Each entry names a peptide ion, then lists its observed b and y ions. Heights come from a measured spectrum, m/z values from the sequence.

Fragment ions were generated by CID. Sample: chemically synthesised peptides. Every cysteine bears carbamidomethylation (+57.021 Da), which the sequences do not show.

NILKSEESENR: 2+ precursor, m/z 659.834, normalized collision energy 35
- 228.134|0.12 b(2)
- 289.162|0.14 y(2)
- 341.218|0.20 b(3)
- 343.198|0.01 b(6)^2
- 418.204|0.02 y(3)
- 451.235|0.01 b(8)^2
- 469.313|0.02 b(4)
- 489.728|0.15 y(8)^2
- 505.237|0.16 y(4)
- 515.756|0.01 b(9)^2
- 546.270|0.53 y(9)^2
- 556.345|0.05 b(5)
- 602.812|0.09 y(10)^2
- 634.279|0.13 y(5)
- 685.388|0.03 b(6)
- 763.322|0.16 y(6)
- 814.430|0.07 b(7)
- 850.354|1.00 y(7)
- 901.463|0.01 b(8)
- 978.449|0.47 y(8)
- 1030.505|0.06 b(9)
- 1091.533|0.26 y(9)
- 1144.548|0.01 b(10)
- 1204.617|0.01 y(10)

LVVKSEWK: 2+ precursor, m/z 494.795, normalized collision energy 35
- 147.113|0.03 y(1)
- 213.160|0.24 b(2)
- 264.181|0.01 b(5)^2
- 275.137|0.01 y(4)^2
- 312.228|0.05 b(3)
- 333.192|0.90 y(2)
- 339.184|0.05 y(5)^2
- 388.719|0.46 y(6)^2
- 438.253|0.24 y(7)^2
- 440.323|0.05 b(4)
- 462.235|0.12 y(3)
- 527.355|0.02 b(5)
- 549.267|0.32 y(4)
- 656.398|0.78 b(6)
- 677.362|0.31 y(5)
- 776.430|1.00 y(6)
- 842.477|0.15 b(7)
- 875.499|0.04 y(7)

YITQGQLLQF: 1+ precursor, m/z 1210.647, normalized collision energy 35
- 378.202|0.01 b(3)
- 407.229|0.01 y(3)
- 506.261|0.06 b(4)
- 520.313|0.01 y(4)
- 563.282|0.03 b(5)
- 648.372|0.04 y(5)
- 691.341|0.17 b(6)
- 705.393|0.08 y(6)
- 804.425|0.43 b(7)
- 833.452|0.12 y(7)
- 917.509|0.86 b(8)
- 934.499|0.43 y(8)
- 1045.568|1.00 b(9)
- 1047.583|0.01 y(9)

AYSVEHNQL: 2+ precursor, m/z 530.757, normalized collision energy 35
- 235.108|0.39 b(2)
- 260.160|0.05 y(2)
- 320.656|0.01 y(5)^2
- 322.140|0.14 b(3)
- 344.158|0.01 b(6)^2
- 370.190|0.03 y(6)^2
- 374.203|0.08 y(3)
- 401.180|0.12 b(7)^2
- 413.706|0.13 y(7)^2
- 421.208|0.10 b(4)
- 465.209|0.81 b(8)^2
- 495.238|0.12 y(8)^2
- 511.262|0.14 y(4)
- 550.251|0.04 b(5)
- 640.305|0.29 y(5)
- 687.310|0.06 b(6)
- 739.373|0.17 y(6)
- 801.353|0.12 b(7)
- 826.405|1.00 y(7)
- 929.411|0.15 b(8)
- 989.469|0.01 y(8)

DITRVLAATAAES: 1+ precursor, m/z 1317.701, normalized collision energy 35
- 478.214|0.01 y(5)
- 486.267|0.04 b(4)
- 549.251|0.01 y(6)
- 585.336|0.02 b(5)
- 620.289|0.01 y(7)
- 698.420|0.03 b(6)
- 733.373|0.01 y(8)
- 769.457|0.05 b(7)
- 832.441|0.01 y(9)
- 840.494|0.04 b(8)
- 941.541|0.02 b(9)
- 988.542|0.03 y(10)
- 1012.579|0.05 b(10)
- 1083.616|0.09 b(11)
- 1089.590|0.05 y(11)
- 1202.674|1.00 y(12)
- 1212.658|0.80 b(12)

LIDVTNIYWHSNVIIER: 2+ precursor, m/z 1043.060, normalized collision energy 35
- 304.162|0.02 y(2)
- 342.202|0.05 b(3)
- 417.246|0.10 y(3)
- 441.271|0.02 b(4)
- 484.270|0.01 y(8)^2
- 530.330|0.13 y(4)
- 542.318|0.02 b(5)
- 628.327|0.01 b(10)^2
- 629.398|0.05 y(5)
- 656.361|0.09 b(6)
- 715.383|0.02 y(11)^2
- 743.441|0.15 y(6)
- 769.445|0.12 b(7)
- 772.404|0.03 y(12)^2
- 778.399|0.02 b(13)^2
- 830.473|0.50 y(7)
- 872.462|0.38 y(14)^2
- 891.483|0.01 b(15)^2
- 929.976|0.24 y(15)^2
- 932.509|0.07 b(8)
- 956.004|0.01 b(16)^2
- 967.532|0.75 y(8)
- 986.518|0.06 y(16)^2
- 1118.588|0.08 b(9)
- 1153.611|0.69 y(9)
- 1255.647|0.22 b(10)
- 1316.675|1.00 y(10)
- 1342.679|0.07 b(11)
- 1429.759|0.24 y(11)
- 1456.722|0.02 b(12)
- 1543.802|0.12 y(12)
- 1555.790|0.11 b(13)
- 1644.849|0.10 y(13)
- 1668.874|0.08 b(14)
- 1743.918|0.01 y(14)
- 1781.958|0.05 b(15)
- 1858.945|0.01 y(15)
- 1911.001|0.05 b(16)

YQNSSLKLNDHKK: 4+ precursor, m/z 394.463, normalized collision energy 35
- 138.094|0.01 y(3)^3
- 138.108|0.01 y(2)^2
- 147.113|0.25 y(1)
- 176.436|0.01 y(4)^3
- 206.637|0.30 y(3)^2
- 214.450|0.01 y(5)^3
- 252.145|0.03 y(6)^3
- 264.150|0.03 y(4)^2
- 275.208|0.22 y(2)
- 292.129|0.44 b(2)
- 321.172|0.03 y(5)^2
- 361.549|0.08 y(9)^3
- 406.172|0.04 b(3)
- 411.211|0.26 b(7)^2
- 412.267|0.11 y(3)
- 428.574|1.00 y(11)^3
- 434.214|0.12 b(11)^3
- 441.761|0.12 y(7)^2
- 471.260|0.56 y(12)^3
- 476.913|0.31 b(12)^3
- 493.204|0.04 b(4)
- 498.303|0.53 y(8)^2
- 524.775|0.02 b(9)^2
- 527.294|0.06 y(4)
- 541.819|0.19 y(9)^2
- 580.236|0.02 b(5)
- 582.288|0.25 b(10)^2
- 585.336|0.17 y(10)^2
- 641.337|0.02 y(5)
- 642.357|0.02 y(11)^2
- 650.818|0.02 b(11)^2
- 693.320|0.01 b(6)
- 754.421|0.01 y(6)
- 821.415|0.01 b(7)
- 934.499|0.01 b(8)